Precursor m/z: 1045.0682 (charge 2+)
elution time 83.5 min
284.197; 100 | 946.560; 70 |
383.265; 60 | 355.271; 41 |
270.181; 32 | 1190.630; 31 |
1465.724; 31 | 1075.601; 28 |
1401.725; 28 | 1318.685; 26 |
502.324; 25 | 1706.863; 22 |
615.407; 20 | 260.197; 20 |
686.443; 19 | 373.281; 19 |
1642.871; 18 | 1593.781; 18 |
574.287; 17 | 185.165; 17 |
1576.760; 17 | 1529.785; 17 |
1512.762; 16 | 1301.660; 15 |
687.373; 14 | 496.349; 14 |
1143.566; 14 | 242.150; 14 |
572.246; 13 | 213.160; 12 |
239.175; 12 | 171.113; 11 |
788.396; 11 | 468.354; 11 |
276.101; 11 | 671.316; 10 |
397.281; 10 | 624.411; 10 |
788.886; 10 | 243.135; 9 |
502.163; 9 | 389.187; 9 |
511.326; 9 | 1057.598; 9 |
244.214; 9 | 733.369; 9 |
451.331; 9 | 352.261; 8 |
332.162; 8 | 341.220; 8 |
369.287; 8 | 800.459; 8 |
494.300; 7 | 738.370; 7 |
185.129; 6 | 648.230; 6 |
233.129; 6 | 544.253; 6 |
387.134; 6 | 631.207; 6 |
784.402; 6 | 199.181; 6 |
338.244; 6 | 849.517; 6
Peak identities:
260.20 y2
373.28 y3
502.32 y4
615.41 y5
686.44 y6
946.56 y8
1075.60 y9
1190.63 y10
1318.69 y11
1465.72 y12
733.37 y12++
1593.78 y13
1706.86 y14
171.11 b2
284.20 b3
383.27 b4
496.35 b5
624.41 b6
1143.57 b10
355.27 y3-H2O
1057.60 y9-H2O
1301.66 y11-NH3
1401.73 y12-CH4SO
1529.79 y13-CH4SO
1576.76 y13-NH3
788.40 y13-H2O++
788.89 y13-NH3++
1642.87 y14-CH4SO
468.35 a5
185.13 internal AL
185.17 internal LV-CO
213.16 internal LV
242.15 internal LQ
243.14 internal LE
270.18 internal GLV
276.10 internal QM[+15.9949]
332.16 internal PYA
341.22 internal VLQ
389.19 internal LQM[+15.9949]
574.29 internal PYALE
687.37 internal PYALEL
Possible peptides:
* LGLVLQM[+15.9949]QDEPYALELIK (prob. 99%)
Molecular formula: C95H157N21O29S; Calculated mass: 2088.1177 Da; Intensity explained: 82%; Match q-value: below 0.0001; Measured neutral mass: 2088.122 Da

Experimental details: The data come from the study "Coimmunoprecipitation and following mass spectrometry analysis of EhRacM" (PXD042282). The analysed material came from Entamoeba histolytica HM-1:IMSS. Conditions of this sample: strain: HM-1:IMSS; material: trophozoites; genotype: HA-EhRacM overexpression; treatment: DSP crosslinking; medium: BIS medium; extract: anti-HA co-immunoprecipitation eluate. The peptides come from proteins digested with trypsin. Analysis was carried out on Orbitrap Fusion Lumos.